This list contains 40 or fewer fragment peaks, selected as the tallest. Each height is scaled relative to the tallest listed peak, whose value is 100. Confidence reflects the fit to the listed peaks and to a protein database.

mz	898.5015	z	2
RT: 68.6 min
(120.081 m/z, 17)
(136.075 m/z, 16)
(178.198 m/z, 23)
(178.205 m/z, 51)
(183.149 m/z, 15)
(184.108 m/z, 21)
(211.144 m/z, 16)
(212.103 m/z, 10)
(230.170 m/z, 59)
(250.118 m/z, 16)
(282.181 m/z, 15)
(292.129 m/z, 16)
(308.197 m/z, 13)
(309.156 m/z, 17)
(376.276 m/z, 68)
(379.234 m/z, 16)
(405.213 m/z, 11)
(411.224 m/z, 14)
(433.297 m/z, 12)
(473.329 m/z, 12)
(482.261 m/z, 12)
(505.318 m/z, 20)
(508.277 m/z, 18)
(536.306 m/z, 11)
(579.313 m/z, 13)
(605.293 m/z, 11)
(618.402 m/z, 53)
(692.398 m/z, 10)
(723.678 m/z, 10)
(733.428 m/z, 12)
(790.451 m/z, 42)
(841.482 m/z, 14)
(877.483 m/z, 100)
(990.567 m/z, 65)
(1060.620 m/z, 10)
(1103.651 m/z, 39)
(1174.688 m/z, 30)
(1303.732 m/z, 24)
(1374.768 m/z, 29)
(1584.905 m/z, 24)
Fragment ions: y1 376.276, y2 505.318, y3 618.402, y4 733.428, y5 790.451, y6 877.483, y7 990.567, y8 1103.651, y9 1174.688, y10 1303.732, y11 1374.768, y13 1584.905, y14(2+) 841.482, b2 212.103, b3 309.156, b3-NH3 292.129, b4-NH3 405.213, b6-NH3 605.293, a2 184.108, PL-CO internal 183.149, PL internal 211.144, PLA internal 282.181, PPL internal 308.197, PPLA internal 379.234, PLAE internal 411.224, PLAEA internal 482.261, PPLAE internal 508.277, PPLAEA internal 579.313, whole tag 230.170
Proposed peptides:
1. NPPLAEALLSGDLEK[TMT6plex]: 99%
Theoretical neutral mass: 1794.9930 Da; Precursor mass error: -2.5 ppm; Matched intensity: 81%; Backbone bonds with an ion: 14 of 14; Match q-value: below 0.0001; Species: Mus musculus; Measured neutral mass: 1794.988 Da

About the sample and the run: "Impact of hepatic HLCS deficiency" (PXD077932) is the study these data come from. Organism: Mus musculus. Sample conditions: run type: fraction series; material: liver; genotype: Hlcs floxed; time: 24 h fasted; tmt mix: eGFP-injected control and iCre-injected Hlcs liver knockout; fraction: 14. Digest: trypsin. Mass spectrometer Orbitrap Fusion Lumos, fragmentation HCD.